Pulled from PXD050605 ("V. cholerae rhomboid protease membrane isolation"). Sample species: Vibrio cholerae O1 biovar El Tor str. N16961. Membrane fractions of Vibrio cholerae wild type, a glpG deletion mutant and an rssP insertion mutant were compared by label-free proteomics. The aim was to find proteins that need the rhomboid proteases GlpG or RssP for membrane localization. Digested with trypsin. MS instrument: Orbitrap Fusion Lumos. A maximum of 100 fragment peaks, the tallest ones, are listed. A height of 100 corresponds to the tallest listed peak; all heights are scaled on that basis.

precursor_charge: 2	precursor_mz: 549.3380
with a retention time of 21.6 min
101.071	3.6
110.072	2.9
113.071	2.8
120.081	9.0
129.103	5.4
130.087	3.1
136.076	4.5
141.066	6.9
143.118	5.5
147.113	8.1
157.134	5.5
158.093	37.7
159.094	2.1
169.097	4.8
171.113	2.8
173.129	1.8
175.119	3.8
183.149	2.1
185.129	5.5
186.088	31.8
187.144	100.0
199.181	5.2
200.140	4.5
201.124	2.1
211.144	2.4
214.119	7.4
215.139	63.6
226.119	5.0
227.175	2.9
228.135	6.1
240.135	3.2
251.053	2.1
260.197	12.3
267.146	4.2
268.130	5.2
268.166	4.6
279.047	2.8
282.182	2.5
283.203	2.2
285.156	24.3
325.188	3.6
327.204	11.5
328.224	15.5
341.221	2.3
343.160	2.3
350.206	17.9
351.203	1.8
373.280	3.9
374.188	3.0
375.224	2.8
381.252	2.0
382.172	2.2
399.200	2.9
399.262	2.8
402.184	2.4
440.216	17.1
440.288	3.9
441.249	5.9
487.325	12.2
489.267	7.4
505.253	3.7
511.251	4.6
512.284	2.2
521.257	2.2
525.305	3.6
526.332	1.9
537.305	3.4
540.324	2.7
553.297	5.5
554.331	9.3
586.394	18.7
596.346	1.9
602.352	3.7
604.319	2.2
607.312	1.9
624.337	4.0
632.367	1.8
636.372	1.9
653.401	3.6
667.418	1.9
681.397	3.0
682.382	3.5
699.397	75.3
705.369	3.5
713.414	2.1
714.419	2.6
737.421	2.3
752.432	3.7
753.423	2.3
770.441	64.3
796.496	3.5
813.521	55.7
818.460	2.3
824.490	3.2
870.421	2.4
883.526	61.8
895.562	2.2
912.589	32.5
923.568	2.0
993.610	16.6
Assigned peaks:
129.103: y_1-H2O
130.087: y_1-NH3
147.113: y_1
158.093: a_2
159.094: a_2 M+1
186.088: b_2
260.197: y_2
267.146: b_3-H2O
268.130: b_3-NH3
285.156: b_3
327.204: internal VNI
341.221: internal NII
373.280: y_3
382.172: b_4-NH3
399.200: b_4
440.288: internal IVNI
441.249: internal NIVN
487.325: y_4
512.284: b_5
586.394: y_5
796.496: y_7-NH3
813.521: y_7
895.562: y_8-NH3
912.589: y_8
Match: NAVNIVNIIK - 0.99
Molecular formula: C49H88N14O14 | Monoisotopic mass: 1096.6604 Da | Bonds covered: 8 of 9 | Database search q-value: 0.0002 | Protein match: SecA-related protein (VC_A0628, Q9KLW3) | Protein positions: 177-186 | Protein's organism: Vibrio cholerae | Neutral mass: 1096.661 Da